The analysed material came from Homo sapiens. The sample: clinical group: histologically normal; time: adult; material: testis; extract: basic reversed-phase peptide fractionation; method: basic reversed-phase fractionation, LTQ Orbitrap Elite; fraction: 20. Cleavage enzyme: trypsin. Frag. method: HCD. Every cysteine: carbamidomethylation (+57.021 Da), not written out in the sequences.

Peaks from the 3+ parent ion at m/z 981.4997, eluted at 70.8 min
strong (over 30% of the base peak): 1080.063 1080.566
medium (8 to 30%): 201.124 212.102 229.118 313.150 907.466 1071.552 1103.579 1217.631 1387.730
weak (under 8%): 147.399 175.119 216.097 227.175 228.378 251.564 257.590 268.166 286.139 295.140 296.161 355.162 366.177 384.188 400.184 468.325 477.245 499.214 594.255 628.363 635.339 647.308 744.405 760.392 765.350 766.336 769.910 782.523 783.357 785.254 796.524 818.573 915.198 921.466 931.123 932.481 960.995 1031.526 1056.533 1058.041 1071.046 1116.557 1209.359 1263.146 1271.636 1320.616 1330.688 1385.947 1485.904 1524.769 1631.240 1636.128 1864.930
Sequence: DLGNPNTAPPTPELHGINPVFLSSNPSR isolated at M+1
Reliability: 0.90
Mods: none | Calculated monoisotopic mass: 2940.4730 Da | Share of listed intensity explained: 76% | Protein match: Polyhomeotic-like protein 1 (PHC1, P78364) | Position in protein: 912-939 | Organism: Homo sapiens
Fragment assignments: 175.12 y1+, 647.31 y6+, 760.39 y7+, 907.47 y8+, 1103.58 y10+, 1217.63 y11+, 1330.69 y12+, 1387.73 y13+, 1524.77 y14+, 932.48 y17++, 1031.53 y19++, 1080.06 y20++, 1271.64 y24++, 229.12 b2+, 286.14 b3+, 400.18 b4+, 783.36 b8+, 1071.05 y20-H2O++, 1071.55 y20-NH3++, 1263.15 y24-NH3++, 594.26 b6-NH3+, 765.35 b8-H2O+, 766.34 b8-NH3+, 201.12 a2+, 212.10 int(NP), 216.10 int(NT), 295.14 int(PNT-H2O), 296.16 int(PPT), 313.15 int(PNT), 384.19 int(PNTA), 477.25 int(PELH), 635.34 int(PPTPEL), 1080.57 y20++ isotope